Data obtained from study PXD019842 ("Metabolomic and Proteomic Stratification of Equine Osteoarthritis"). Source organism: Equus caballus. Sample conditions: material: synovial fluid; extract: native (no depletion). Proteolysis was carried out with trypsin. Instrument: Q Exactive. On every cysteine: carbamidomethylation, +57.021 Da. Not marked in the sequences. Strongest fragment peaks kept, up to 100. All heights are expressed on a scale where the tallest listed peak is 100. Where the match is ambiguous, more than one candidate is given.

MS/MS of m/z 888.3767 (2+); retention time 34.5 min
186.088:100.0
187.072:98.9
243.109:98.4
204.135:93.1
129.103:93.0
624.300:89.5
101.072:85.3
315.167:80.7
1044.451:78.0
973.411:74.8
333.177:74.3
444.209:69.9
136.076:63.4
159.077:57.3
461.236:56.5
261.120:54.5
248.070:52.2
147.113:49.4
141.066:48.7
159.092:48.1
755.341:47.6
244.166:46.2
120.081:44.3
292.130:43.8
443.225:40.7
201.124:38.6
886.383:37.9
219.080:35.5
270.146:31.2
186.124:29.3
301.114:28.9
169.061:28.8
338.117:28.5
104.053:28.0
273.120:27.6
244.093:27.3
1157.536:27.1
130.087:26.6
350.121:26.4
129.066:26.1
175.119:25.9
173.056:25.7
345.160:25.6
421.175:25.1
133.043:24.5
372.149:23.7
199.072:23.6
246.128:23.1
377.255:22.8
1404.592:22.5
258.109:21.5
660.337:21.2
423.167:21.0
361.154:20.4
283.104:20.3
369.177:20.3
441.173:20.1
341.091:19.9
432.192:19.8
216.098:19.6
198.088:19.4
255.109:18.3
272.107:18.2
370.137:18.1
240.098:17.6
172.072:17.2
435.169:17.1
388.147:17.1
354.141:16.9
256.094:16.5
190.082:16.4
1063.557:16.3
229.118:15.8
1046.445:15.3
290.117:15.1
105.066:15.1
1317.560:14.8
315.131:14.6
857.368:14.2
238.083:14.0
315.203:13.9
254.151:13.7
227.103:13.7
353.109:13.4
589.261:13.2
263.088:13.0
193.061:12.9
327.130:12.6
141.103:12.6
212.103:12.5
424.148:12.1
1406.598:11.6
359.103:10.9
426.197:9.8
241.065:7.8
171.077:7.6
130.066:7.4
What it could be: {"ADGQSCLASMMYQEGK": 0.99}
Mods: only the fixed ones | Elemental formula: C71H114N20O27S3 | Monoisotopic mass: 1774.7324 Da | Precursor mass error: +3.6 ppm | Intensity explained: 67% | Bonds covered: 14 of 15 | Taxon: Equus caballus | Order not shown by the fragments: A1-D2
Ion assignments: 101.072 is Imm-Q, 104.053 is Imm-M, 129.103 is y1-H2O, 130.087 is y1-NH3, 133.043 is Imm-C(cam), 136.076 is Imm-Y, 147.113 is y1, 159.077 is a2, 169.061 is b2-H2O, 173.056 is int(DG), 186.088 is int(GQ), 186.124 is y2-H2O, 187.072 is b2, 204.135 is y2, 216.098 is a3, 219.080 is int(SM), 240.098 is int(QE-H2O), 244.093 is b3, 248.070 is int(SC), 255.109 is int(GQS-H2O), 258.109 is int(QE), 263.088 is int(MM), 272.107 is int(ASM-H2O), 273.120 is int(GQS), 290.117 is int(ASM), 292.130 is int(YQ), 301.114 is int(DGQ), 315.131 is int(QEG), 315.167 is y3-H2O, 333.177 is y3, 345.160 is int(CLA), 350.121 is int(SMM), 354.141 is b4-H2O, 361.154 is int(SCL), 372.149 is b4, 388.147 is int(DGQS), 421.175 is int(YQE), 423.167 is int(MYQ), 432.192 is int(SCLA), 441.173 is b5-H2O, 443.225 is y4-H2O, 444.209 is y4-NH3, 461.236 is y4, 624.300 is y5, 755.341 is y6, 886.383 is y7, 973.411 is y8, 1044.451 is y9, 1157.536 is y10, 1317.560 is y11, 1404.592 is y12